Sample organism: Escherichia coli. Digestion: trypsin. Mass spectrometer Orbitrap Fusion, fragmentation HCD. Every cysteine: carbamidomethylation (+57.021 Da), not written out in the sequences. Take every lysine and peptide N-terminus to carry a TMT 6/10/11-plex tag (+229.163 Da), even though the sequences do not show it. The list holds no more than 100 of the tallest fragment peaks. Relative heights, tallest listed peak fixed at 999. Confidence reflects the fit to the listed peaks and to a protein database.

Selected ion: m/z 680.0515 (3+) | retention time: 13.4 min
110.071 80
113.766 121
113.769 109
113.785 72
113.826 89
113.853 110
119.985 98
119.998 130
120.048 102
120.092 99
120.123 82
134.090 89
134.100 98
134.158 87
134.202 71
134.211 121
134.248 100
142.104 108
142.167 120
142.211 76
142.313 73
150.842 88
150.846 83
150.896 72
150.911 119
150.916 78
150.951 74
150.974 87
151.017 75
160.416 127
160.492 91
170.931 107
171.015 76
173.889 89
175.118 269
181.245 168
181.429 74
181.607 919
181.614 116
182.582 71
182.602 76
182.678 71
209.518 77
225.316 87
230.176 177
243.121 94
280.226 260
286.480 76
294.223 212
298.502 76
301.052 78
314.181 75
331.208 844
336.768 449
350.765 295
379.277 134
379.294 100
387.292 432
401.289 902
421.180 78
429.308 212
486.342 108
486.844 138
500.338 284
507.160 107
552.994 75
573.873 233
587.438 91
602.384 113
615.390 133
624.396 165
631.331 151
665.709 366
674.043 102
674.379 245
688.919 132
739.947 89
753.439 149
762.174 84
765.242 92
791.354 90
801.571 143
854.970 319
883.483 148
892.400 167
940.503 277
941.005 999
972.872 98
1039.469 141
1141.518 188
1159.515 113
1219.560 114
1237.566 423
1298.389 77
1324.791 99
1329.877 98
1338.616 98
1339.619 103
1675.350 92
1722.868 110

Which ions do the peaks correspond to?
{"175.118": "y1 +R", "331.208": "y3 +GV", "791.354": "y7", "892.400": "y8 +T", "1039.469": "y9 +F", "1237.566": "y11 +PT", "1338.616": "y12 +T", "587.438": "b1 +K", "294.223": "b1^2+", "350.765": "b2^2+ +I", "801.571": "b3 +T", "401.289": "b3^2+", "500.338": "b5^2+ +PT", "573.873": "b6^2+ +F", "624.396": "b7^2+ +T", "688.919": "b8^2+ +E", "753.439": "b9^2+ +E", "314.181": "y3-NH3", "1219.560": "y11-H2O", "615.390": "b7-H2O^2+", "674.043": "precursor-H2O^3+", "674.379": "precursor-NH3^3+", "1339.619": "y12 13C"}

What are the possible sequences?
{"KITPTFTEESDGVR": "99%"}